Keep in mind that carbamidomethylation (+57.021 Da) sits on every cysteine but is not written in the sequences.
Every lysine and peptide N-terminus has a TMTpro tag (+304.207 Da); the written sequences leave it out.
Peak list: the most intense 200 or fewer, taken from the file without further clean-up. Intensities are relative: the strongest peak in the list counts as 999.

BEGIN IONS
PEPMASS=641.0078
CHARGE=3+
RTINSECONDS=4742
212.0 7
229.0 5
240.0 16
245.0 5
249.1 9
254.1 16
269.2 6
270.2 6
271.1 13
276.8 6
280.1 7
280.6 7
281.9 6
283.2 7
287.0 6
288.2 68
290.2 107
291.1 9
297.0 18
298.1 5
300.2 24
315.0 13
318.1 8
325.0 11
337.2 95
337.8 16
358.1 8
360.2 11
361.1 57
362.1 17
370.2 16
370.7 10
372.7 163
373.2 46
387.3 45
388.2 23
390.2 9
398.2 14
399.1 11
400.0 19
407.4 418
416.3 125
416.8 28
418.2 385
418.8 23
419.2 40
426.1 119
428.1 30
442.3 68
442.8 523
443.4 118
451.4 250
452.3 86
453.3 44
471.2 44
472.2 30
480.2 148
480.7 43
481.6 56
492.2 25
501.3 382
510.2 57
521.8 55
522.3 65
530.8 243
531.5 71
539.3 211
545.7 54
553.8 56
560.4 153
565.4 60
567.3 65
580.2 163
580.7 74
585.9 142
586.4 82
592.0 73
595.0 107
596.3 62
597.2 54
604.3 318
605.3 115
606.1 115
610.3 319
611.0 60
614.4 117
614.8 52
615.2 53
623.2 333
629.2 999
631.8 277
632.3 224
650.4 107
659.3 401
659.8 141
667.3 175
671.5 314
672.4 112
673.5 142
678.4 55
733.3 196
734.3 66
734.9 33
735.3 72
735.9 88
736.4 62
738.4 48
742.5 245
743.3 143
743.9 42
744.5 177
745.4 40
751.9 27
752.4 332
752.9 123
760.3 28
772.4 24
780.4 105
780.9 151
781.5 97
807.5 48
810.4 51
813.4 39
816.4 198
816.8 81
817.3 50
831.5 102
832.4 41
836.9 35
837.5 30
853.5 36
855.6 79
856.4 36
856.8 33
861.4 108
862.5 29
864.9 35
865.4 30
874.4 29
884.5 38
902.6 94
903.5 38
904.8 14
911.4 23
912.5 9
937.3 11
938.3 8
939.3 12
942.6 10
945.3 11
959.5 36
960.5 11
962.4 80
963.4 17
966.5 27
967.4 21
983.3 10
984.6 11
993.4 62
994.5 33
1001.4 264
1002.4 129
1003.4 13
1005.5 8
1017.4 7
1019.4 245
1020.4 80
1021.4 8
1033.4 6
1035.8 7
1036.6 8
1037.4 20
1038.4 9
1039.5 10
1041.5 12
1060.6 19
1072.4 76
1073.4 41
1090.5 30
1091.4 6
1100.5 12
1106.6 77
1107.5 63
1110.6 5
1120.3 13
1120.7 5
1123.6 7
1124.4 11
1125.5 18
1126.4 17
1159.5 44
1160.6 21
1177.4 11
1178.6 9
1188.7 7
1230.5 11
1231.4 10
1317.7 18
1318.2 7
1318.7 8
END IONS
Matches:
1) IAALASAGTQEWGADR: 0.99
Modified residues: only the fixed ones
Chemical formula: C77[13C]7H134N22[15N]2O27
Calculated mass: 1920.0026 Da
Mass error: -0.5 ppm
Intensity explained: 32%
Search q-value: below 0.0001
Interpreted peaks: 659.3 = b_11^2, 418.2 = y_4, 501.3 = y_9-H2O^2, 752.4 = y_15^2 or b_12^2, 604.3 = y_5, 1019.4 = y_9, 530.8 = b_9^2, 816.4 = b_14^2, 733.3 = y_6, 744.5 = b_5, 560.4 = b_3, 780.9 = b_13^2, 480.2 = b_8^2, 585.9 = b_10-H2O^2, 673.5 = b_4, 605.3 = y_5+i, 861.4 = y_7, 650.4 = b_11-H2O^2, 290.2 = y_2, 595.0 = b_10^2, 831.5 = b_6, 902.6 = b_7, 962.4 = y_8, 1020.4 = y_9+i, 734.3 = y_6+i, 361.1 = y_3, 545.7 = y_10^2, 832.4 = b_6+i, 745.4 = b_5+i, 903.5 = b_7+i, 959.5 = b_8, 1090.5 = y_10, 862.5 = y_7+i, 362.1 = y_3+i, 963.4 = y_8+i, 960.5 = b_8+i, 1091.4 = y_10+i

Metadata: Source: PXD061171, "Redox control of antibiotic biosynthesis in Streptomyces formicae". The sample was sourced from Streptomyces formicae. Sample details: material: whole-cell biomass; medium: SFM agar; time: 5 days growth. The peptides come from proteins digested with trypsin. Fragment spectra were generated by CID and measured on Orbitrap Eclipse. Fragment masses are of low resolution, good to about 0.5 m/z.